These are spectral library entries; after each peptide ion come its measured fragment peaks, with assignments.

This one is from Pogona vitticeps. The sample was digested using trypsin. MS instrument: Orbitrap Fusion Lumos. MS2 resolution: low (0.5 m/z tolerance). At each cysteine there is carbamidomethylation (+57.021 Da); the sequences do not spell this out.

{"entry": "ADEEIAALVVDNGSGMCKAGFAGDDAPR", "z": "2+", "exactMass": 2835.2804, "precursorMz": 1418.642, "mz_values": [172.20, 256.22, 259.16, 272.20, 301.20, 343.29, 355.38, 412.25, 430.23, 458.36, 515.30, 525.32, 543.38, 573.33, 596.38, 614.35, 630.40, 667.36, 685.39, 692.36, 701.43, 770.50, 798.68, 847.58, 848.45, 856.57, 897.57, 905.53, 914.04, 964.41, 970.63, 976.51, 1010.71, 1020.22, 1076.71, 1104.62, 1112.26, 1139.52, 1147.83, 1204.35, 1247.62, 1254.51, 1264.62, 1268.88, 1325.70, 1333.15, 1343.03, 1369.61, 1395.67, 1409.96, 1452.70, 1482.66, 1539.68, 1578.74, 1596.73, 1648.73, 1665.74, 1675.71, 1693.72, 1711.74, 1808.76, 1826.75, 1921.80, 1939.81], "intensity_values": [2, 2, 8, 3, 6, 22, 2, 2, 38, 14, 5, 5, 46, 2, 5, 74, 7, 2, 69, 2, 9, 2, 45, 2, 5, 19, 12, 19, 5, 2, 9, 19, 3, 9, 8, 9, 9, 3, 8, 4, 2, 6, 11, 3, 2, 2, 10, 4, 4, 12, 12, 2, 10, 6, 100, 3, 4, 2, 11, 63, 10, 44, 8, 47], "label": ["", "", "", "y2", "", "y3", "", "", "", "y4", "", "", "", "y5", "", "", "y6", "", "", "", "y7", "", "y16^2", "", "y8", "", "", "y9", "", "", "", "y10", "", "", "", "y11", "", "", "", "", "y12-NH3", "", "y12", "", "", "", "", "", "y13", "p-H2O^2", "y14", "", "y15", "y16-H2O", "y16", "", "", "", "y17-NH3", "", "y18-NH3", "", "", ""]}
Confidence: 95%

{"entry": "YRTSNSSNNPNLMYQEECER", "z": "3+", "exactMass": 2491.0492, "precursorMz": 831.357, "mz_values": [212.22, 325.26, 468.38, 593.29, 601.39, 609.95, 657.54, 666.52, 675.03, 699.53, 715.19, 722.34, 726.46, 732.25, 735.01, 771.65, 774.61, 800.11, 807.37, 811.45, 814.39, 816.43, 819.95, 822.52, 825.84, 850.37, 862.72, 866.81, 880.63, 886.99, 894.65, 903.61, 910.40, 919.62, 927.40, 935.51, 964.43, 978.52, 986.85, 989.73, 996.42, 1007.45, 1013.40, 1018.59, 1024.43, 1062.54, 1077.86, 1091.66, 1102.24, 1120.73, 1127.56, 1144.45, 1145.55, 1153.54, 1162.64, 1218.55, 1235.51, 1257.52, 1332.73, 1348.60, 1371.59, 1451.66, 1468.65, 1479.66], "intensity_values": [11, 11, 12, 19, 11, 16, 12, 25, 22, 11, 11, 34, 12, 14, 16, 14, 11, 15, 14, 15, 15, 12, 11, 21, 25, 46, 11, 11, 14, 15, 14, 11, 26, 12, 12, 44, 17, 15, 12, 14, 22, 22, 100, 14, 76, 18, 11, 11, 12, 13, 11, 89, 18, 12, 11, 11, 18, 35, 12, 16, 14, 13, 30, 14], "label": ["", "", "", "y4", "", "", "", "", "b12^2", "", "", "y5", "", "", "y11^2", "", "", "", "", "", "", "", "", "", "", "y6", "", "", "", "", "", "", "b8", "", "", "y15^2", "", "", "", "", "y7-NH3 or a9", "b9-NH3", "y7", "", "b9", "", "", "", "", "", "", "y8", "y8+i", "", "", "b11-NH3", "b11", "y9", "", "b12", "y10", "", "y11", "b13"]}
Confidence: 99%

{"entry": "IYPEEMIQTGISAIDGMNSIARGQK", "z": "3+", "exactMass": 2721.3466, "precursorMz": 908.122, "mz_values": [227.10, 249.24, 356.14, 487.24, 600.04, 621.16, 641.34, 658.29, 663.05, 669.92, 679.12, 680.96, 683.40, 697.29, 700.15, 704.57, 709.94, 713.34, 723.83, 728.04, 734.90, 755.38, 759.68, 765.00, 768.17, 771.61, 775.89, 779.85, 783.01, 789.33, 794.95, 797.73, 803.95, 809.64, 816.31, 818.72, 826.80, 829.35, 836.08, 851.70, 860.04, 870.70, 873.23, 882.63, 887.94, 890.73, 903.61, 915.63, 924.12, 980.39, 981.13, 1037.08, 1046.20, 1061.60, 1077.06, 1085.49, 1110.25, 1175.68, 1191.87, 1204.72, 1215.04, 1223.84, 1289.79, 1447.70], "intensity_values": [12, 14, 16, 12, 16, 14, 20, 13, 11, 14, 17, 16, 13, 18, 17, 17, 18, 12, 19, 24, 17, 21, 18, 11, 18, 20, 17, 11, 20, 12, 13, 12, 18, 34, 100, 17, 13, 12, 12, 13, 32, 17, 17, 21, 21, 15, 59, 20, 30, 15, 28, 12, 32, 36, 13, 15, 37, 42, 13, 16, 18, 93, 13, 23], "label": ["", "a2", "b3-H2O", "", "", "", "", "", "", "", "", "y13^2", "", "", "", "", "", "", "", "", "", "", "y7", "b14-H2O^2", "", "", "", "", "", "", "", "", "", "y16^2", "y23^3", "", "", "", "", "", "y17^2 or b16^2", "y24^3", "", "", "", "", "", "", "y18^2", "", "", "", "y20^2", "y10", "", "", "y21^2", "", "", "", "", "y23^2", "y12", "y14"]}
Confidence: 99%

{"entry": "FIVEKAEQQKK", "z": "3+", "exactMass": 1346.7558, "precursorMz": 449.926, "mz_values": [185.38, 201.42, 213.43, 229.44, 233.37, 240.32, 257.38, 261.28, 275.37, 357.31, 366.37, 385.40, 386.45, 401.37, 403.40, 410.31, 421.88, 428.47, 430.62, 435.84, 440.86, 444.40, 457.47, 471.96, 477.38, 480.34, 481.20, 486.21, 495.18, 506.20, 509.00, 512.12, 514.50, 515.68, 518.35, 526.30, 526.96, 531.43, 535.34, 535.98, 544.42, 550.35, 556.01, 557.43, 585.42, 592.24, 601.12, 643.55, 655.55, 660.48, 676.44, 685.38, 696.42, 713.43, 721.18, 731.49, 813.49, 824.49, 842.53, 859.54, 941.54, 959.55, 970.56, 988.55], "intensity_values": [2, 5, 2, 4, 37, 5, 2, 8, 2, 2, 1, 1, 2, 1, 2, 2, 7, 3, 26, 1, 2, 2, 2, 1, 2, 1, 2, 17, 21, 2, 2, 5, 3, 2, 1, 2, 3, 3, 2, 7, 100, 2, 1, 2, 2, 2, 28, 2, 1, 7, 1, 2, 2, 12, 2, 24, 3, 1, 4, 19, 5, 2, 2, 9], "label": ["", "", "", "", "a2", "", "", "b2", "y2", "", "", "", "", "", "", "", "", "", "y7^2", "", "", "", "", "", "", "", "", "y8-H2O^2 or y8-NH3^2", "y8^2", "", "", "", "", "", "", "", "", "y4", "y9-H2O^2", "", "y9^2", "", "", "", "", "", "y10^2", "", "", "y5", "", "", "", "y6-H2O", "", "y6", "", "", "y7-NH3", "y7", "", "", "", "y8"]}
Confidence: 99%